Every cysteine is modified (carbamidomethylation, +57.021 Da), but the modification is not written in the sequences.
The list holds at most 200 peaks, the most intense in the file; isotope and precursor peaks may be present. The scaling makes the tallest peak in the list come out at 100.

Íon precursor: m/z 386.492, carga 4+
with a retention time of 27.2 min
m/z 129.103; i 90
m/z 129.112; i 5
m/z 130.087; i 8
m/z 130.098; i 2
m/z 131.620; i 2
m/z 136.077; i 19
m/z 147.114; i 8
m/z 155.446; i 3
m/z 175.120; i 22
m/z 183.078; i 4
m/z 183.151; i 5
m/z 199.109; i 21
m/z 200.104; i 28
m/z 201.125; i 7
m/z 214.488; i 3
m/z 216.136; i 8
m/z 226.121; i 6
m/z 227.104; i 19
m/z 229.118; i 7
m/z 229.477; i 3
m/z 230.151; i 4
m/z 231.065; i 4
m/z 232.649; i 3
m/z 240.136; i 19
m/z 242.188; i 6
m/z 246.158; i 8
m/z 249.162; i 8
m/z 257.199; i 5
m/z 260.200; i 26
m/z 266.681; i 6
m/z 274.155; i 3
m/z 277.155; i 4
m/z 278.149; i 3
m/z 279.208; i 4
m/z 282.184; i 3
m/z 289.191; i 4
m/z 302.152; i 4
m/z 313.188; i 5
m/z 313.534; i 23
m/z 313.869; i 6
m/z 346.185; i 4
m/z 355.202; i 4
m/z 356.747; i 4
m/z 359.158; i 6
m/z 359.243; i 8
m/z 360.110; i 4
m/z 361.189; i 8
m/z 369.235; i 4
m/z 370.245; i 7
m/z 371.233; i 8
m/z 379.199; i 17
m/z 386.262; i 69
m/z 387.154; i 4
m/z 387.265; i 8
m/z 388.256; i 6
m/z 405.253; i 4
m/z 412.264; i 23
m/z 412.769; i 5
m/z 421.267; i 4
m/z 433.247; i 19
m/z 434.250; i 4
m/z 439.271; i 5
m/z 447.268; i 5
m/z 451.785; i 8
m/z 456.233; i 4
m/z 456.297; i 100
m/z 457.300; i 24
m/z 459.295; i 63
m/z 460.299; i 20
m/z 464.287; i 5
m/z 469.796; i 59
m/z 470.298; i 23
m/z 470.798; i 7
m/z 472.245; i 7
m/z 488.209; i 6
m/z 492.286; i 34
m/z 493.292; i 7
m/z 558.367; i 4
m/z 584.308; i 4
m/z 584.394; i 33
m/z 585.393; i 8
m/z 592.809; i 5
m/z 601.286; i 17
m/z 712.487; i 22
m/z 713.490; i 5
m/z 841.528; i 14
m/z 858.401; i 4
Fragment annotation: {"136.077": "immonium Y", "175.120": "y1", "199.109": "b2-NH3", "216.136": "b2", "227.104": "int PE", "246.158": "y2", "249.162": "int YL-CO", "257.199": "int KK", "277.155": "int YL", "282.184": "int PLA", "313.534": "y8^3", "313.869": "y8^3 13C", "355.202": "int PEK", "356.747": "y6^2", "359.243": "y3", "361.189": "b3-H2O", "379.199": "b3", "405.253": "int KYL", "412.264": "y7-H2O^2", "412.769": "y7-H2O^2 13C", "421.267": "y7^2", "439.271": "y4-NH3", "456.297": "y4", "457.300": "y4 13C", "464.287": "a4", "469.796": "y8^2", "470.298": "y8^2 13C", "470.798": "y8^2 13C2", "492.286": "b4", "493.292": "b4 13C", "584.394": "y5", "585.393": "y5 13C", "712.487": "y6", "713.490": "y6 13C", "841.528": "y7"}
First choice: SKYLLPEKKPLAR
Chance of being right: 0.99
Other possibilities: none
Chemical formula: C72H123N19O18
From protein: Ankyrin repeat domain-containing protein 55 (ANKRD55, Q3KP44)
Taxon: Homo sapiens
Observed mass: 1541.939 Da

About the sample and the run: The sample analysed here came from Homo sapiens. Fragmented by HCD.